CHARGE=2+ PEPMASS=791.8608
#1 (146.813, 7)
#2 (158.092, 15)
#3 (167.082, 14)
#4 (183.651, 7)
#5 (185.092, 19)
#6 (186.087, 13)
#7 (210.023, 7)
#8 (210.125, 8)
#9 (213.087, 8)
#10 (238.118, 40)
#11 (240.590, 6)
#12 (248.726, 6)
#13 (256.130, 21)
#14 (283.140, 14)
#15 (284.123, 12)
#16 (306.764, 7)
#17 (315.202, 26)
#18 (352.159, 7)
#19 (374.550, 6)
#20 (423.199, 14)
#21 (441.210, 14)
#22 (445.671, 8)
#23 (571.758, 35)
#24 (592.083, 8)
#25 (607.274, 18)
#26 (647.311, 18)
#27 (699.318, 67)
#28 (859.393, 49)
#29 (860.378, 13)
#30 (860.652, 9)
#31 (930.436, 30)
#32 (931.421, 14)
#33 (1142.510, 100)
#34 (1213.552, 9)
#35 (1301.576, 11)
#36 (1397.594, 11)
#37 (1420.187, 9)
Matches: {"NAPSAPDAPDTEQNR": 0.99}
Modified residues: none | Molecular formula: C63H99N21O27 | Intensity explained: 76% | Backbone bonds with an ion: 7 of 14 | From protein: Probable periplasmic serine endoprotease DegP-like (C7S16_1531, A0AAW9D0R3) | Location: 110-124 | Taxon: Burkholderia thailandensis | Order taken from the database: N1-A2, P6-D7, P9-D10, T11-R15
Ion assignments:
- 158.092: a2
- 167.082: PS-H2O internal
- 185.092: PS internal
- 186.087: b2
- 213.087: PD internal
- 238.118: APS-H2O internal
- 256.130: APS internal
- 283.140: b3
- 284.123: APD internal
- 352.159: b4-H2O
- 423.199: b5-H2O
- 441.210: b5
- 571.758: y10++
- 607.274: y11++
- 647.311: y5
- 699.318: y13++
- 859.393: y7
- 930.436: y8
- 1142.510: y10
- 1213.552: y11

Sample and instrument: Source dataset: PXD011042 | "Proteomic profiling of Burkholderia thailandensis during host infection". Species in the dataset: Homo sapiens and Burkholderia thailandensis. The sample: extract: total lysate (input); fraction: gel band 9. Proteins were cut into peptides with trypsin. Instrument for these spectra: Q Exactive.